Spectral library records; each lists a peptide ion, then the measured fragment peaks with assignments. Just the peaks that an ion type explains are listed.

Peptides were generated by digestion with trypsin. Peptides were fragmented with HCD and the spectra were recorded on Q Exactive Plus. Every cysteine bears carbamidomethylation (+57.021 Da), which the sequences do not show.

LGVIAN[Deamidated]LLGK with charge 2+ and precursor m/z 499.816
> 72.081:564 imm(V)
> 84.081:150 imm(K-NH3)
> 86.097:1000 imm(L/I)
> 129.102:240 y1-H2O
> 130.086:67 y1-NH3
> 143.117:68 a2
> 147.112:99 y1
> 157.133:25 IA-CO internal
> 171.112:97 b2
> 185.128:21 IA internal
> 185.164:73 VI-CO internal
> 186.123:22 y2-H2O
> 187.107:28 y2-NH3
> 201.122:47 N[Deamidated]L-CO internal
> 204.133:79 y2
> 213.158:23 VI internal
> 229.117:18 N[Deamidated]L internal
> 242.185:17 a3
> 270.180:86 b3
> 300.153:24 IAN[Deamidated] internal
> 317.217:89 y3
> 413.238:16 IAN[Deamidated]L internal
> 430.301:62 y4
> 545.328:78 y5
> 616.365:121 y6
> 729.448:84 y7
> 885.541:35 y9
Match probability: 99%

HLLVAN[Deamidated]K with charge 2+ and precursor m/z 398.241
> 72.081:509 imm(V)
> 84.081:986 imm(K-NH3)
> 86.097:897 imm(L/I)
> 101.108:68 imm(K)
> 110.072:1000 imm(H)
> 129.102:969 y1-H2O
> 130.086:475 y1-NH3
> 147.113:708 y1
> 185.165:45 LV-CO internal
> 199.181:42 LL-CO internal
> 213.159:57 LV internal
> 223.155:499 a2
> 227.176:84 LL internal
> 244.129:109 y2-H2O
> 245.112:94 y2-NH3
> 251.150:639 b2
> 262.140:429 y2
> 315.166:55 y3-H2O
> 326.244:40 LLV internal
> 333.177:301 y3
> 346.224:183 b3-H2O
> 364.234:158 b3
> 432.245:72 y4
> 463.305:106 b4
> 534.336:41 b5
> 545.330:142 y5
> 658.415:72 y6
Match probability: 99%

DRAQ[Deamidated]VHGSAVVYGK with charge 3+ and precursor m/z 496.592
> 110.071:496 imm(H)
> 129.102:1000 y1-H2O
> 130.086:485 y1-NH3
> 136.076:466 imm(Y)
> 143.118:643 AV-CO internal
> 147.113:800 y1
> 171.113:186 AV internal
> 186.124:81 y2-H2O
> 187.108:47 y2-NH3
> 204.134:220 y2
> 258.145:52 SAV internal
> 315.168:49 GSAV internal
> 354.674:128 b6(2+)
> 367.196:124 y3
> 383.185:72 b7(2+)
> 417.698:49 b8-H2O(2+)
> 426.701:192 b8(2+)
> 453.211:188 b9-H2O(2+)
> 458.249:35 y13(3+)
> 459.245:58 y9(2+)
> 462.219:371 b9(2+)
> 466.269:68 y4
> 472.215:220 b4
> 511.754:236 b10(2+)
> 543.289:65 a5
> 561.290:80 b11(2+)
> 571.283:257 b5
> 662.329:42 b13-H2O(2+)
> 780.425:112 y8
> 1022.497:42 b10
Match probability: 95%

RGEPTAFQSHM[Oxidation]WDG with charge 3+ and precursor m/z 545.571
> 120.081:1000 imm(F)
> 191.066:214 y2
> 262.135:87 b5-H2O(2+)
> 343.170:177 b3
> 372.132:65 SHM[Oxidation] internal
> 523.261:228 b5-H2O
> 541.272:154 b5
> 556.262:83 b10(2+)
> 584.313:231 a6
> 612.307:509 b6
> 629.781:57 b11(2+)
> 731.377:78 a7
> 748.267:67 y6
> 759.373:95 b7
> 974.462:60 b9
Match probability: 99%

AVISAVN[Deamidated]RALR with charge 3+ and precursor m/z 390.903
> 86.096:1000 imm(L/I)
> 112.087:31 imm(R-NH3)
> 131.081:47 SA-CO internal
> 143.117:339 a2
> 157.132:53 AL-CO internal
> 158.092:14 y1-NH3
> 159.076:37 SA internal
> 171.112:97 b2
> 173.127:35 IS-CO internal
> 175.118:114 y1
> 183.112:30 IS-H2O internal
> 185.127:21 AL internal
> 201.122:38 IS internal
> 258.172:105 y4(2+)
> 272.134:19 N[Deamidated]R internal
> 400.736:29 y7(2+)
> 444.254:241 y8(2+)
> 491.791:31 y9-H2O(2+)
> 498.314:16 y4-NH3
> 500.795:332 y9(2+)
> 550.329:18 y10(2+)
> 613.339:36 y5-NH3
> 712.407:27 y6-NH3
> 783.443:26 y7-NH3
> 870.476:43 y8-NH3
Match probability: 99%